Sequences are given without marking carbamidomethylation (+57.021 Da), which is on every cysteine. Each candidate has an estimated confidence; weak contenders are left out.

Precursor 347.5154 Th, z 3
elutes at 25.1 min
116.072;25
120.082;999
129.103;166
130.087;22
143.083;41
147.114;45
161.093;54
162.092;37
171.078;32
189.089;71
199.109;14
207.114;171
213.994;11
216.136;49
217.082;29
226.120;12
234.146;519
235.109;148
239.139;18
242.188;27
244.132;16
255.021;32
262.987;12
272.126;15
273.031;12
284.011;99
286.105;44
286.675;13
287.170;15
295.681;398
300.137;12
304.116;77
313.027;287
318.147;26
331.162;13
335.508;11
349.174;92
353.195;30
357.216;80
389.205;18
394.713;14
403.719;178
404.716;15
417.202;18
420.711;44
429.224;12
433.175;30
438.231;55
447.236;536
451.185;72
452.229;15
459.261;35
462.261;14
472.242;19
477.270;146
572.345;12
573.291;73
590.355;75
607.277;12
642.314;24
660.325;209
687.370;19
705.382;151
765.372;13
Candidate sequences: {"FSTDIKDSK": 0.99}
Calculated mass: 1039.5186 Da
Mass error: +5.5 ppm
Matched intensity: 81%
Backbone bonds with an ion: 8 of 8
From protein: Plastin-2 (LCP1, P13796)
Residues: 289-297
Protein's organism: Homo sapiens
Observed mass: 1039.524 Da
Fragment ions: 120.082 F immonium; 129.103 y(1)-H2O; 130.087 y(1)-NH3; 147.114 y(1); 161.093 int. ST-CO; 171.078 int. ST-H2O; 189.089 int. ST; 207.114 a(2); 216.136 y(2)-H2O; 217.082 int. TD; 234.146 y(2); 235.109 b(2); 239.139 y(4)++; 242.188 int. IK; 244.132 int. KD; 286.105 int. STD-H2O; 286.675 y(5)-H2O++; 287.170 y(5)-NH3++; 295.681 y(5)++; 304.116 int. STD; 318.147 b(3)-H2O; 331.162 y(3)-H2O; 349.174 y(3); 353.195 y(6)++; 357.216 int. DIK; 394.713 y(7)-H2O++; 403.719 y(7)++; 417.202 int. STDI; 433.175 b(4)-H2O; 438.231 y(8)-H2O++; 447.236 y(8)++; 451.185 b(4); 459.261 y(4)-H2O; 472.242 int. DIKD; 477.270 y(4); 572.345 y(5)-H2O; 590.355 y(5); 687.370 y(6)-H2O; 705.382 y(6)

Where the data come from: Material from Homo sapiens was analysed. Fragmentation method: HCD.